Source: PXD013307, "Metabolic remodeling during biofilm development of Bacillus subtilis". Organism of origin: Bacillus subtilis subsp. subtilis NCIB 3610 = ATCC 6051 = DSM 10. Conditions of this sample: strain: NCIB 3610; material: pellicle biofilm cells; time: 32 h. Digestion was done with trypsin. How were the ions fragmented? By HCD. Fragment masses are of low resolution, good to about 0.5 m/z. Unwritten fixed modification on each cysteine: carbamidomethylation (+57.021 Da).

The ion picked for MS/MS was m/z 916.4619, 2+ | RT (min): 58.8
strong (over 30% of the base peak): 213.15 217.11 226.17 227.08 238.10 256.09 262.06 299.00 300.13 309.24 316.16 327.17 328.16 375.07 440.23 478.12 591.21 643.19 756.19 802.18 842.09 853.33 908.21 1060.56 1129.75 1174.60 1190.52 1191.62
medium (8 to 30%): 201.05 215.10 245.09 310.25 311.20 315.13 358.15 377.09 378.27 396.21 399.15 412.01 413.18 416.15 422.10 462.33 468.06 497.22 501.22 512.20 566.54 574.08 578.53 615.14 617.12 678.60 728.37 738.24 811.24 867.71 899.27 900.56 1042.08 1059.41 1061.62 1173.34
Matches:
- TPGAIGYLAFSYLTDDK, 99%
PTMs: none | Molecular formula: C85H126N18O27 | Theoretical neutral mass: 1830.9040 Da | Explained intensity: 23% | Backbone bonds with an ion: 9 of 16 | Protein: Phosphate-binding protein PstS (pstS, P46338) | Taxon: Bacillus subtilis | Neutral mass: 1830.909 Da | Specificity: one end was not made by the enzyme | Order not fixed by the main ion series: T1-G3, Y7-L8, A9-Y12, D16-K17
Labelled peaks: 262.06 [y2], 377.09 [y3], 478.12 [y4], 591.21 [y5], 1059.41 [y9], 256.09 [b3], 327.17 [b4], 440.23 [b5], 497.22 [b6], 245.09 [y2-NH3], 238.10 [b3-H2O], 422.10 [b5-H2O]